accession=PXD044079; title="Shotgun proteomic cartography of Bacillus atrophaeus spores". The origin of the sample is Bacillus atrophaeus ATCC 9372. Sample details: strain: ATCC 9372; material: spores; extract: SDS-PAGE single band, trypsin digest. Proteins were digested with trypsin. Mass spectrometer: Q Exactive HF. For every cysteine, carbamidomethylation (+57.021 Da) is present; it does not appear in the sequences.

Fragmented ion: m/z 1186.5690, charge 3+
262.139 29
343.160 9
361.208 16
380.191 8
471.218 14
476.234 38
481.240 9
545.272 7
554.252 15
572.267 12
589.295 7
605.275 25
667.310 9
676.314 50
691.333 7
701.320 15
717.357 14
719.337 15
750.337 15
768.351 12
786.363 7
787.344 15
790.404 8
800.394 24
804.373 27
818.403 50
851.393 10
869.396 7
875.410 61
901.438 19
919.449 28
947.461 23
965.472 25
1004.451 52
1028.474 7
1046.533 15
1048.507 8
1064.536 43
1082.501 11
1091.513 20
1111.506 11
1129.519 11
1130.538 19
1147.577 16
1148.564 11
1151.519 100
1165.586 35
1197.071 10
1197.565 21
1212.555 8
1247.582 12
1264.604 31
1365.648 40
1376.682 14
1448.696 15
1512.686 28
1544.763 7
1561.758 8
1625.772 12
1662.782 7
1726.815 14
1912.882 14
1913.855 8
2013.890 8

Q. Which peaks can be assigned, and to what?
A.
- 262.139: y2
- 361.208: y3
- 476.234: y4
- 605.275: y5
- 676.314: y6
- 804.373: y7
- 875.410: y8
- 1004.451: y9
- 1151.519: y10
- 1264.604: y11
- 1365.648: y12
- 1512.686: y13
- 1625.772: y14
- 1726.815: y15
- 1912.882: y17
- 1091.513: y20^2+
- 1197.071: y22^2+
- 1247.582: y23^2+
- 589.295: b6
- 717.357: b8
- 818.403: b9
- 965.472: b10
- 1064.536: b11
- 1165.586: b12
- 1376.682: b14
- 1544.763: b16
- 786.363: y7-H2O
- 787.344: y7-NH3
- 1448.696: y13-CH4SO
- 1082.501: y20-H2O^2+
- 800.394: b9-H2O
- 947.461: b10-H2O
- 1046.533: b11-H2O
- 1147.577: b12-H2O
- 790.404: a9
- 343.160: int. PSAS
- 380.191: int. PNPA
- 471.218: int. PSASGA
- 481.240: int. PNPAT
- 1197.565: y22^2+ iso1

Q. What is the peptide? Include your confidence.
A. FVPSASGATFVTPNPATGETLM(ox)TLFEAQAEDVDK
Certainty: very high
Competing matches: none close